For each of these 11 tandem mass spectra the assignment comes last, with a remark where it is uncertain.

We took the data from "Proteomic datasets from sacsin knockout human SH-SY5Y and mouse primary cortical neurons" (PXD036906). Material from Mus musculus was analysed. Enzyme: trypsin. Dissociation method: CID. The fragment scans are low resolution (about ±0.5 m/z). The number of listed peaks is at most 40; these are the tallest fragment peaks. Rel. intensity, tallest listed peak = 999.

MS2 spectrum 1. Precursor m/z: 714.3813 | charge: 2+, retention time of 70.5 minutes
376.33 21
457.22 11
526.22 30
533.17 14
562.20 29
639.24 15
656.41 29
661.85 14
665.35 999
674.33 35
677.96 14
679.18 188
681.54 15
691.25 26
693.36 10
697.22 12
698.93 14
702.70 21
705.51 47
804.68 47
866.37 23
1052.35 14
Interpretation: [TMT6plex]-VQS[Phospho]LEGEK[TMT6plex]
Probability correct: 80%
Other candidates: [TMT6plex]-VNT[Phospho]LEEGK[TMT6plex] - 5%
Another sequence also explains some of the peaks.
Measured neutral mass: 1426.748 Da
Peak annotations, taking the likeliest candidate: 376.33 -> y1; 526.22 -> b3-H3PO4; 562.20 -> y3; 639.24 -> b4-H3PO4; 665.35 -> prec-H3PO4²⁺; 674.33 -> y4-NH3; 691.25 -> y4; 705.51 -> prec-H2O²⁺; 866.37 -> b5

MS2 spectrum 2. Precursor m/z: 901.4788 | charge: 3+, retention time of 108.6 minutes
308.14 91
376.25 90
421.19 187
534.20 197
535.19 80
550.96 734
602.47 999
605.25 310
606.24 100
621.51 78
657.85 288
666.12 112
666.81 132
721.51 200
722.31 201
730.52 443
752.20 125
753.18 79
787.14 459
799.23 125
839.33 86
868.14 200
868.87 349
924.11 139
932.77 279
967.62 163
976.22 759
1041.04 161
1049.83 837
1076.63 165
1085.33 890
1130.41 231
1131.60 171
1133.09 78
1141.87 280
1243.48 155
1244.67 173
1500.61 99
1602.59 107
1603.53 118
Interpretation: no peptide assigned
Measured neutral mass: 2701.415 Da

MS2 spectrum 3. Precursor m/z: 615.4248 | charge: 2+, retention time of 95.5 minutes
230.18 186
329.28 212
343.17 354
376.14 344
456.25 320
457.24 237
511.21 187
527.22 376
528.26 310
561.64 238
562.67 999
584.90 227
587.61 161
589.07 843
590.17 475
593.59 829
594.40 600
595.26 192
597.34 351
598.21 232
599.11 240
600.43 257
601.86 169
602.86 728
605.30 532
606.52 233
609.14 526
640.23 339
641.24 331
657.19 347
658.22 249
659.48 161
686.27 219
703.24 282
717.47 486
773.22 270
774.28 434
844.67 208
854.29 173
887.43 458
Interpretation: no peptide assigned
Measured neutral mass: 1228.835 Da

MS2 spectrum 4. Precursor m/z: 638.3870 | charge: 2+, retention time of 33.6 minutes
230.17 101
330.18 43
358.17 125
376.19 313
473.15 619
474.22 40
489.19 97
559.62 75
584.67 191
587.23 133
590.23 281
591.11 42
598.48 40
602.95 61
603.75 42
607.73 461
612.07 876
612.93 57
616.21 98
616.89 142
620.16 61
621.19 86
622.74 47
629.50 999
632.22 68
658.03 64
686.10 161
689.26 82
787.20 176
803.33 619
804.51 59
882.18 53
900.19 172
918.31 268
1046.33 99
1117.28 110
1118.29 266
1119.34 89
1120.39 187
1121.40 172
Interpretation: [TMT6plex]-QDNVTIK[TMT6plex]
Probability correct: 90%
PTMs: a TMT 6/10/11-plex tag on the N-terminus and a TMT 6/10/11-plex tag on K7
Monoisotopic mass: 1274.7600 Da
Precursor error: -0.4 ppm
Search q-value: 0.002
Protein match: Bridge-like lipid transfer protein family member 1 (Bltp1, A2AAE1)
Residues: 1712-1718
Organism: Mus musculus
Measured neutral mass: 1274.759 Da
Order taken from the database: none
Peak annotations: 330.18 -> a1; 358.17 -> b1 or y1-H2O; 376.19 -> y1; 473.15 -> b2; 474.22 -> b2 iso1; 489.19 -> y2; 587.23 -> b3; 590.23 -> y3; 591.11 -> y3 iso1; 629.50 -> prec-H2O²⁺; 686.10 -> b4; 689.26 -> y4; 787.20 -> b5; 803.33 -> y5; 804.51 -> y5 iso1; 882.18 -> b6-H2O; 900.19 -> b6; 918.31 -> y6

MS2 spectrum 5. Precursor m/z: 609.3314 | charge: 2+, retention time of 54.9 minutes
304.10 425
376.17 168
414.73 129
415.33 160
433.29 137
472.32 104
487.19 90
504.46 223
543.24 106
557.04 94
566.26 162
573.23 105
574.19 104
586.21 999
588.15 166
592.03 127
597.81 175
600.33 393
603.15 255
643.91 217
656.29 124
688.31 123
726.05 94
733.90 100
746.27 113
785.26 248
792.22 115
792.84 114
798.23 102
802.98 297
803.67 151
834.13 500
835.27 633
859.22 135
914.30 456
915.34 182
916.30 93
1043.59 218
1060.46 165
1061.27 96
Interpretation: [TMT6plex]-ELALEEER
Probability correct: 90%
PTMs: a TMT 6/10/11-plex tag on the N-terminus
Monoisotopic mass: 1216.6502 Da
Precursor error: -1.6 ppm
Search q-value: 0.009
Protein match: Beclin-1 (Becn1, O88597)
Residues: 184-191
Organism: Mus musculus
Measured neutral mass: 1216.648 Da
Order taken from the database: none
Peak annotations: 304.10 -> y2; 433.29 -> y3; 472.32 -> b2; 543.24 -> b3; 600.33 -> prec-H2O²⁺; 656.29 -> b4; 746.27 -> y6; 785.26 -> b5; 859.22 -> y7; 914.30 -> b6; 915.34 -> b6 iso1; 1043.59 -> b7

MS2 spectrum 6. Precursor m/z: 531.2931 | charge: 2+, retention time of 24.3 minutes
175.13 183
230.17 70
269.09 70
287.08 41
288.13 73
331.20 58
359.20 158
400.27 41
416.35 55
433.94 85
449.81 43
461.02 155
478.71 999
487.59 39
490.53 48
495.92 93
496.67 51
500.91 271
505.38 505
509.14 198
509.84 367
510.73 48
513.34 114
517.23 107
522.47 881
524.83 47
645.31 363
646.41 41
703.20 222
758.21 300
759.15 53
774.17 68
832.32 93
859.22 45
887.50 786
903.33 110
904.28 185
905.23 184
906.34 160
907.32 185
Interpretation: none found
Measured neutral mass: 1060.572 Da

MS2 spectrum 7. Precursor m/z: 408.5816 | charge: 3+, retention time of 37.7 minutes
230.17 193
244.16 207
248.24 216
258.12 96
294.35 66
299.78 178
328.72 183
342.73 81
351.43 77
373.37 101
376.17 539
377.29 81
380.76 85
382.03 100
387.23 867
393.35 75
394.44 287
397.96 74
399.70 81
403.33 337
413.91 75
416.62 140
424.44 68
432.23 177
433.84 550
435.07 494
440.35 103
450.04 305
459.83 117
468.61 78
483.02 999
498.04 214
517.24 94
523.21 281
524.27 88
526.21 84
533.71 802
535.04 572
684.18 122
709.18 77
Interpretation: none found
Measured neutral mass: 1222.723 Da

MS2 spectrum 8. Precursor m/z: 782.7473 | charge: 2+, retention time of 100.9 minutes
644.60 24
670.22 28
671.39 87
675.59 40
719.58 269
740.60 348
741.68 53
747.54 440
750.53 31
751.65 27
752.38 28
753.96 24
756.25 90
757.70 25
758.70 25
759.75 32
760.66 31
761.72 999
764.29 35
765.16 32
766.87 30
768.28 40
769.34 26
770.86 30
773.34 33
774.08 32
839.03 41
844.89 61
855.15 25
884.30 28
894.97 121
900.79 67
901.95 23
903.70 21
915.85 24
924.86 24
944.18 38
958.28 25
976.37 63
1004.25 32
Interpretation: no peptide assigned
Measured neutral mass: 1563.480 Da

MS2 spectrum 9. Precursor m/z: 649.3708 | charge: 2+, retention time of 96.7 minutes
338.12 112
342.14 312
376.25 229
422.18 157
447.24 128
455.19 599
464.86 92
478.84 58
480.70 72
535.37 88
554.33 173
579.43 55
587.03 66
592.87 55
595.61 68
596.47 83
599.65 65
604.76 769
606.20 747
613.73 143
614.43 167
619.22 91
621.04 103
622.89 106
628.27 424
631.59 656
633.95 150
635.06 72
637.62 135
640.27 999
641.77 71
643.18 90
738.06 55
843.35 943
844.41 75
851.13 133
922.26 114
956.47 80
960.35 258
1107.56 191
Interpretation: none found
Measured neutral mass: 1296.727 Da

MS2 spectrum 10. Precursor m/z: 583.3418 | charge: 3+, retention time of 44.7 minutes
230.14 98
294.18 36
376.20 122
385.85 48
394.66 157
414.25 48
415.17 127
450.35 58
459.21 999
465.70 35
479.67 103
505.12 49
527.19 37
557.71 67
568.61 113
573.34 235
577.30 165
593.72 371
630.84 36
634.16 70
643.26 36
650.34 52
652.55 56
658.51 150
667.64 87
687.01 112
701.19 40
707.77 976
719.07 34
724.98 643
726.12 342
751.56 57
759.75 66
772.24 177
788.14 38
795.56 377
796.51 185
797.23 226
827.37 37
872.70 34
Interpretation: [TMT6plex]-AILQATMREEK[TMT6plex]
Probability correct: 75%
Measured neutral mass: 1747.004 Da
Peak annotations: 376.20 -> y1; 479.67 -> b7²⁺; 505.12 -> y2; 527.19 -> b3; 557.71 -> b8²⁺; 577.30 -> prec-H2O³⁺; 634.16 -> y3; 667.64 -> y9²⁺; 687.01 -> b10²⁺; 772.24 -> y4-H2O; 827.37 -> b6

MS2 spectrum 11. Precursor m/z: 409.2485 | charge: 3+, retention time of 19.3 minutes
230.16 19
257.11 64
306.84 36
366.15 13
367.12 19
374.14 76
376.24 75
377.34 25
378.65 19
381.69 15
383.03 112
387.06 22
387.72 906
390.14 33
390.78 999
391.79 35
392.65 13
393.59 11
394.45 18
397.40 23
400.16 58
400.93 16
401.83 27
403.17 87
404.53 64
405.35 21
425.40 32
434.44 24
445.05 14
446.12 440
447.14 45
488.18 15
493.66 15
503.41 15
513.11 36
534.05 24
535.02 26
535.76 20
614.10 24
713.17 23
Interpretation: no peptide assigned
Measured neutral mass: 1224.724 Da